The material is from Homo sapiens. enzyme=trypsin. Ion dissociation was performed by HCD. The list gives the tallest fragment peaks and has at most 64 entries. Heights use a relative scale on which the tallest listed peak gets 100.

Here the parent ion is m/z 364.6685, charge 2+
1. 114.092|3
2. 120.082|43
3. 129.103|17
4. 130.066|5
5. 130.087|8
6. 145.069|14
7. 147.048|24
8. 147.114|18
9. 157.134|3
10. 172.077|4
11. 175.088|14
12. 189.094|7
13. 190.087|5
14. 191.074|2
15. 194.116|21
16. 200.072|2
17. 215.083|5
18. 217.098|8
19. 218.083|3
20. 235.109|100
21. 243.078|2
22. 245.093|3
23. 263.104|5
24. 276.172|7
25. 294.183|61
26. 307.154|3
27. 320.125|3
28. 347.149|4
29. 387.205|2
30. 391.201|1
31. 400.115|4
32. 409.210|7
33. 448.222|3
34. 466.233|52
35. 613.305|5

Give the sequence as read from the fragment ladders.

Precursor m/z = 364.6685, charge = 2+, neutral mass = 727.322 Da.

y ions read from the C-terminal end; the starting point is water plus a proton (19.018):
y1 147.114: +128.096 = K
y2 294.183: +147.069 = F
y3 409.210: +115.027 = D
y4 466.233: +57.023 = G
y5 613.305: +147.072 = F
What is left from the last y ion to MH+: 115.02 = D

b series, reading in from the N-terminus, initial value a proton (1.007):
b2 263.104: +262.097 = possibly D + F, or M + M
b3 320.125: +57.021 = G
Spacing between the final b ion and MH+ minus water: 390.19 = an unread stretch

The match is DFGDFK (calculated mass 727.318 Da).

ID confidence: 0.99
Annotation: y(1) at 147.114; y(2) at 294.183; y(3) at 409.210; y(4) at 466.233; y(5) at 613.305; y(5)++ at 307.154; b(2) at 263.104; b(3) at 320.125; y(1)-H2O at 129.103; y(1)-NH3 at 130.087; y(2)-H2O at 276.172; y(3)-H2O at 391.201; y(4)-H2O at 448.222; b(2)-H2O at 245.093; a(2) at 235.109; imm. F at 120.082